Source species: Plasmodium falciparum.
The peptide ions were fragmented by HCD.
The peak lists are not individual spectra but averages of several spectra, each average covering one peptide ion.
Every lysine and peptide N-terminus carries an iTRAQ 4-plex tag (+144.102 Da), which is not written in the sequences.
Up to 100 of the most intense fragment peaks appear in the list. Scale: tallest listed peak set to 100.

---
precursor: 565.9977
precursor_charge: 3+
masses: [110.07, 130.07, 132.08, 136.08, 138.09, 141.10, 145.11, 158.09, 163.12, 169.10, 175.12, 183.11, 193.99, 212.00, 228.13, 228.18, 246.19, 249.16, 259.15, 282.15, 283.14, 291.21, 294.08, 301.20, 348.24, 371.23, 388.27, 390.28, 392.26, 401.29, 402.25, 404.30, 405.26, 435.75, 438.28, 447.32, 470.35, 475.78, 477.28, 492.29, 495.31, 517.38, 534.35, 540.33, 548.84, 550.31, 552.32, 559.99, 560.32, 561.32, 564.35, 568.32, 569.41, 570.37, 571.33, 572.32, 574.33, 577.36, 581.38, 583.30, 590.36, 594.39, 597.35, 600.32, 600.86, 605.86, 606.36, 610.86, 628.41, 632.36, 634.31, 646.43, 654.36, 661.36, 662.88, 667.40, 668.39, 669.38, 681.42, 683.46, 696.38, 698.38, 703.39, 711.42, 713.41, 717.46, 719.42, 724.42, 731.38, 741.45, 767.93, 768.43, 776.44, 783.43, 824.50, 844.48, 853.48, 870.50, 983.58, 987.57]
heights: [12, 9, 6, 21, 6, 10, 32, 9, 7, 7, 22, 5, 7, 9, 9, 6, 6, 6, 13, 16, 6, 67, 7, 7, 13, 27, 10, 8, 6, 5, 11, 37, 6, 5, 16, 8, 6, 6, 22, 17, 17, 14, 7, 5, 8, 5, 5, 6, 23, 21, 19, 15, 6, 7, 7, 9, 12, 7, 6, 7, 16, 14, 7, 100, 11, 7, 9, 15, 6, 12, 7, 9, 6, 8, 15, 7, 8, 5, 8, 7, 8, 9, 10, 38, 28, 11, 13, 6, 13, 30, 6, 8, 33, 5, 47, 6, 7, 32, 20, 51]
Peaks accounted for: y(1) +R 175.12, y(2) +K 447.32, y(3) +F 594.39, y(4) +F 741.45, y(4)(2+) 371.23, y(5) +E 870.50, y(5)(2+) 435.75, y(6) +L 983.58, y(6)(2+) 492.29, y(7)(2+) +L 548.84, y(8)(2+) +N 605.86, y(9)(2+) +N 662.88, y(10)(2+) +L 719.42, b(1) +N 259.15, b(4) +LNN 600.32, b(5) +L 713.41, y(1)-17 158.09, y(3)-17 577.36, y(4)-17 724.42, y(5)-17 853.48, y(8)-17(2+) 597.35, y(9)-17(2+) 654.36, b(4)-17 583.30, b(5)-17 696.38, a(4) 572.32, precursor-18(3+) 559.99, precursor-17(3+) 560.32, tag ion 145.11, y(8)(2+) M+1 606.36
Top hit: NLNNLLEFFKR (prob. 0.99)
PTMs: only the fixed ones; Cleavages seen: 10 of 10; Residues whose order the peaks leave open: none